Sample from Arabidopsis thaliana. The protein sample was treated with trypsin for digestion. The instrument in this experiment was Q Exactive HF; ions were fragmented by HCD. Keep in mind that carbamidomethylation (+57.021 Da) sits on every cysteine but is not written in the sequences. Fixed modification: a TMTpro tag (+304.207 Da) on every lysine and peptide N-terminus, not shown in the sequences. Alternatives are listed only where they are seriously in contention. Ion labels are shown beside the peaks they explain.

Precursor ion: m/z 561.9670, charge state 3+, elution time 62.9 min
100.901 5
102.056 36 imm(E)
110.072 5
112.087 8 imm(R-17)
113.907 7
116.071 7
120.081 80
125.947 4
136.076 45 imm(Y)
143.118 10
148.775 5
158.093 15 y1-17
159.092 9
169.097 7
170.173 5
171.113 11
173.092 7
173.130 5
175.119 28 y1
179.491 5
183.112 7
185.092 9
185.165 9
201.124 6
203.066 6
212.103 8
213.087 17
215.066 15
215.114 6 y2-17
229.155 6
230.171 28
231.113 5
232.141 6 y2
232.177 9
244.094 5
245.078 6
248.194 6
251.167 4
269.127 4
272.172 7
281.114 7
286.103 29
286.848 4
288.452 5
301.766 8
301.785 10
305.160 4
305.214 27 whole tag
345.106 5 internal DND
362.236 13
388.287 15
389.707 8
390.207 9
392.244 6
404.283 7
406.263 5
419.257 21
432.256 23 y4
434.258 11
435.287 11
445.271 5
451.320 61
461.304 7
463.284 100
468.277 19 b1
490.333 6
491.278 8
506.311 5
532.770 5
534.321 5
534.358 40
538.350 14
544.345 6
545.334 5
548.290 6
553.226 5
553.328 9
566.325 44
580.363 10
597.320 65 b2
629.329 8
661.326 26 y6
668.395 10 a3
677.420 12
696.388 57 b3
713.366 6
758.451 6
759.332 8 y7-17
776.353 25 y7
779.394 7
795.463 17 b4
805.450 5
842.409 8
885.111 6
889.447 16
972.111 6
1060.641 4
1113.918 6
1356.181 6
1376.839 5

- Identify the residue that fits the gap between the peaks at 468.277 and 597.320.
  The difference is 129.043, which corresponds to glutamate (E), residue mass 129.043.

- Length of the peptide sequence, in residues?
  Number of residues: 12.

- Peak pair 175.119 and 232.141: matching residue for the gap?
  The residue mass of glycine (G) is 57.021, which matches the gap of 57.022.

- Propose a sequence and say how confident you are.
  YEVVIDNDSIGR (0.99)

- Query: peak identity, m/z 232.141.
  m/z 232.141 = y2; the last 2 residues (GR), charge 1+.